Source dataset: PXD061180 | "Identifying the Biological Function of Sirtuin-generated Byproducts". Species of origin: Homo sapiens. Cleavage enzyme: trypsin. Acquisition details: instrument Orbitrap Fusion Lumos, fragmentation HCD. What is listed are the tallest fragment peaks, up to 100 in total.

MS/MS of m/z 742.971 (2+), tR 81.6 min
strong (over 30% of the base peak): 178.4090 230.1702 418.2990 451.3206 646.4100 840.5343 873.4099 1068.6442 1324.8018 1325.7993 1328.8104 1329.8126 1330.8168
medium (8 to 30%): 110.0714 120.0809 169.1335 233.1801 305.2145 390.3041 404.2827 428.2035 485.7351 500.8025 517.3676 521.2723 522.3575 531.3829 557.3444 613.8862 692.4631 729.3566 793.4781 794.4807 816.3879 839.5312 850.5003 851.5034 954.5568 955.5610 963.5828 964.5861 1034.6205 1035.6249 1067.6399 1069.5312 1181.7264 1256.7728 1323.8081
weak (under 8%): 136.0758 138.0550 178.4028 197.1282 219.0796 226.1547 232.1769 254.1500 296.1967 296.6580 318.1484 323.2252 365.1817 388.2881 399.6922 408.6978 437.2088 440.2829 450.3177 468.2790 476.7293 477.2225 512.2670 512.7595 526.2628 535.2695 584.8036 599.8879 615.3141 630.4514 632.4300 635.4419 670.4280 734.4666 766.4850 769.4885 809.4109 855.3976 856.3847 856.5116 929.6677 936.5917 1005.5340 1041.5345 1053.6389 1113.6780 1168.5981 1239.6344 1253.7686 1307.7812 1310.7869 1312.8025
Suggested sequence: [TMTpro]-LLDFLQK[TMTpro]
Match confidence: 0.80
Precursor neutral mass: 1483.927 Da
Marked peaks:
451.3206,y1
692.4631,y3
839.5312,y4
954.5568,y5
1067.6399,y6
418.2990,b1
531.3829,b2
646.4100,b3
793.4781,b4
1034.6205,b6
390.3041,a1
120.0809,immonium F
305.2145,cleaved tag